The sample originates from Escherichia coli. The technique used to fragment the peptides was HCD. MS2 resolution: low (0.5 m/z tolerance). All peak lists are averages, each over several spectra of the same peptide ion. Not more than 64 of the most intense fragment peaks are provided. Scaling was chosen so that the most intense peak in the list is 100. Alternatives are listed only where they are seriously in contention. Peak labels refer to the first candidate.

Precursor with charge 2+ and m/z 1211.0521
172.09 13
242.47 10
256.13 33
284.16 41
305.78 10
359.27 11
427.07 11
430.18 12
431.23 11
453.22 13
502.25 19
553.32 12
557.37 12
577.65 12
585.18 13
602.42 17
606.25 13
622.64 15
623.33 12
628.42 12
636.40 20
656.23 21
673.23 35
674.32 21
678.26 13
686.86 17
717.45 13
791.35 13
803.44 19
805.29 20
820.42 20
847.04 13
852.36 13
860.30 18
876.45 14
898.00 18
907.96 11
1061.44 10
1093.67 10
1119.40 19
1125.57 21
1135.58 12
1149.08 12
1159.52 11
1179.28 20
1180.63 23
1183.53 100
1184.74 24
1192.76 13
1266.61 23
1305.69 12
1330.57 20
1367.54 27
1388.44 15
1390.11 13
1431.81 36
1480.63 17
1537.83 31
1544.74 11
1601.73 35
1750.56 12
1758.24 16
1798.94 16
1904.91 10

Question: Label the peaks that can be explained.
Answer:
172.09: b(2)
585.18: b(5)-NH3
602.42: b(5)
636.40: y(5)
656.23: b(6)-NH3
673.23: b(6)
803.44: b(7)-NH3
820.42: b(7)
852.36: y(7)
860.30: b(8)-NH3
1125.57: y(19) 2+
1183.53: y(10)
1330.57: y(11)
1431.81: y(12)
1480.63: b(13)-H2O
1544.74: y(13)
1601.73: y(14)

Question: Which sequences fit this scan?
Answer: GNPWFAFGLTM(ox)PYASEANFER
Posterior probability: 99%
Other contenders: none

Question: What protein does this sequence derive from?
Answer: Superoxide oxidase CybB (cybB, P0ABE5), residues 109 to 129.